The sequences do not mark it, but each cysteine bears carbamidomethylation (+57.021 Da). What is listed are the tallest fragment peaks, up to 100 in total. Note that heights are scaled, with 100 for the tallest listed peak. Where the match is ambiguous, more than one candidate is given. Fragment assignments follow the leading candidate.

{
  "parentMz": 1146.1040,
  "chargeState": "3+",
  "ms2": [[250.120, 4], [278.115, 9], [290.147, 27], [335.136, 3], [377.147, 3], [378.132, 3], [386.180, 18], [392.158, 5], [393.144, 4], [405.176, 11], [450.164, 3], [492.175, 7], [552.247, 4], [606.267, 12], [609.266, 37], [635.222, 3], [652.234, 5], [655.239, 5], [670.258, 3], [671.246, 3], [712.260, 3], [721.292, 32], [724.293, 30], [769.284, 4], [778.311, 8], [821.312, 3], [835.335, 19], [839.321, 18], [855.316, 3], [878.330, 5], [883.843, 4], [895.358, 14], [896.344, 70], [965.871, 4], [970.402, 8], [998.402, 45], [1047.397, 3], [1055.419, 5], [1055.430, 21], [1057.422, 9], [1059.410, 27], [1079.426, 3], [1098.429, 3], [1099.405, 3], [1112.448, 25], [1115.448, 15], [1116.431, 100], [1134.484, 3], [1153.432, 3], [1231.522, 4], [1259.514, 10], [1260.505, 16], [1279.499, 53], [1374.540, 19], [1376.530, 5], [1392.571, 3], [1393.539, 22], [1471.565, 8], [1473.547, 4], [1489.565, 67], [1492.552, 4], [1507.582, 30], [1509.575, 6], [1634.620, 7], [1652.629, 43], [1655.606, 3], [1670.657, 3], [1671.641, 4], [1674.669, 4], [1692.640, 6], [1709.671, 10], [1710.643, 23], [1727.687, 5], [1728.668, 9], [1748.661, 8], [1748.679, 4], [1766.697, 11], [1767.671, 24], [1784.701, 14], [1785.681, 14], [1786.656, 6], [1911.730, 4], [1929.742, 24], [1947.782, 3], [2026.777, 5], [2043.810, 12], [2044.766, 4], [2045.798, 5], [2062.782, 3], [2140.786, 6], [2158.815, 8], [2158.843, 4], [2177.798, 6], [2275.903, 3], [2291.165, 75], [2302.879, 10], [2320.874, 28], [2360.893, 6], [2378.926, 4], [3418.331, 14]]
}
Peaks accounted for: 290.147 y2 +DR, 405.176 y3 +D, 552.247 y4 +F, 609.266 y5 +G, 724.293 y6 +D, 839.321 y7 +N[Deamidated], 896.344 y8 +G, 1059.410 y9 +Y, 1116.431 y10 +G, 1279.499 y11 +Y, 1393.539 y12 +N, 1507.582 y13 +N, 1670.657 y14 +Y, 1727.687 y15 +G, 1784.701 y16 +G, 1947.782 y17 +Y, 2062.782 y18 +D, 2177.798 y19 +D, 386.180 b4, 606.267 b6 +GY, 721.292 b7 +D, 778.311 b8 +G, 835.335 b9 +G, 998.402 b10 +Y, 1055.419 b11 +G, 1112.448 b12 +G, 1259.514 b13 +F, 1374.540 b14 +D, 1489.565 b15 +D, 1652.629 b16 +Y, 1709.671 b17 +G, 1766.697 b18 +G, 883.843 b18 2+, 1929.742 b19 +Y, 2043.810 b20 +N, 1079.426 b21 2+ +N, 2320.874 b22 +Y, 821.312 y7-H2O, 878.330 y8-H2O, 1098.429 y10-H2O, 1099.405 y10-NH3, 1376.530 y12-NH3, 1710.643 y15-NH3, 1767.671 y16-NH3, 965.871 y17-NH3 2+, 2044.766 y18-H2O, 1471.565 b15-H2O, 1634.620 b16-H2O, 1692.640 b17-NH3, 1748.661 b18-H2O, 1911.730 b19-H2O, 2026.777 b20-NH3, 2140.786 b21-NH3, 2302.879 b22-H2O, 2360.893 b23-NH3, 970.402 a10, 1231.522 a13, 250.120 int. YN-CO, 278.115 int. YN, 335.136 int. GYN, 377.147 int. GGFD, 378.132 int. FDD, 392.158 int. YNN, 393.144 int. GDGY
Candidate sequences: {"RGGDGYDGGYGGFDDYGGYNNYGYGN[Deamidated]DGFDDR": 0.99}
Modifications: deamidation on N26
Calculated monoisotopic mass: 3435.2885 Da
Intensity explained: 78%
Cleavages seen: 26 of 31
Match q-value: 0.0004

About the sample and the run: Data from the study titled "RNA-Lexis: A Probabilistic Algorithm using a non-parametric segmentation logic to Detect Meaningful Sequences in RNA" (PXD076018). The biological material was derived from Homo sapiens. Digest: trypsin. The instrument used was Orbitrap Exploris 480. The software merged each recognised isotope cluster into one peak at charge 1.